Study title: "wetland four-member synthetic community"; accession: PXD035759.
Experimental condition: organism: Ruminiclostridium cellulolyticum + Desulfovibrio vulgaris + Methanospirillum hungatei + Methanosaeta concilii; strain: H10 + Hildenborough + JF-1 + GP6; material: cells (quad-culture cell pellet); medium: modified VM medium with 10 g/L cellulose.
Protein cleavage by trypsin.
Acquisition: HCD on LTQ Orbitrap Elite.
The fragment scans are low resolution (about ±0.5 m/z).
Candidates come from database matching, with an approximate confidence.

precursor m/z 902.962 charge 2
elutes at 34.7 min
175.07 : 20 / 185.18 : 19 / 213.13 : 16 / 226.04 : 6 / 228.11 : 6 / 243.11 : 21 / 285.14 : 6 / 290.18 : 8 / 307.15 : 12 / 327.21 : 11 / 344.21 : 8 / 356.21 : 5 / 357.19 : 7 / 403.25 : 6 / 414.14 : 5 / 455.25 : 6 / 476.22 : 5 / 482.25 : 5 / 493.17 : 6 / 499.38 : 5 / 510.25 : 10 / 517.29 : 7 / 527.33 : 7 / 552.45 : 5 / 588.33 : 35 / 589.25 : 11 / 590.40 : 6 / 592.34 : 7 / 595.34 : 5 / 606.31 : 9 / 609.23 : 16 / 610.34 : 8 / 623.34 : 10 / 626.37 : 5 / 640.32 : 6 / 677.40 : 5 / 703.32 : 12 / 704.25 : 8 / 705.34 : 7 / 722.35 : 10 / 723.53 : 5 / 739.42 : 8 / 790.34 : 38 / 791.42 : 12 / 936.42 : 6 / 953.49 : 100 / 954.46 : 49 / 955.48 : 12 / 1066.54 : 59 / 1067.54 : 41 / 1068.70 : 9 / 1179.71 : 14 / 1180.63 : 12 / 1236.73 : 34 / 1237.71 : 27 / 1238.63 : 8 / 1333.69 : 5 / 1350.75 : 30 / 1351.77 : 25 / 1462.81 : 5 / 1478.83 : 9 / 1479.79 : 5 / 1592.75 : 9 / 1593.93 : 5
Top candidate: VLNQNGLIYSDANIDR
Reliability: confident
Competing matches: nothing close
Modified residues: none
Formula: C77H125N23O27
Theoretical neutral mass: 1803.9115 Da
Intensity explained: 77%
Bond coverage: 14 of 15
Protein match: UPF0178 protein Ccel_2994 (Ccel_2994, B8I8V6)
Location: 86-101
Ions assigned:
953.49 y(8)
1066.54 y(9)
954.46 y(8) isotope
1067.54 y(9) isotope
790.34 y(7)
588.33 y(5)
1236.73 y(11)
1350.75 y(12)
1237.71 y(11) isotope
1351.77 y(12) isotope
175.07 y(1)
185.18 a(2)
609.23 b(6)-NH3
213.13 b(2)
1179.71 y(10)
1180.63 y(10) isotope
791.42 y(7) isotope
703.32 y(6)
589.25 y(5) isotope
327.21 b(3)
722.35 b(7)-NH3
1592.75 y(14)
1478.83 y(13)
290.18 y(2)
739.42 b(7)
610.34 b(6)-NH3 isotope
517.29 y(4)
455.25 b(4)
403.25 y(3)
936.42 y(8)-NH3
723.53 b(7)-NH3 isotope
626.37 b(6)
1593.93 y(14) isotope
499.38 y(4)-H2O
1479.79 y(13) isotope
1333.69 y(12)-NH3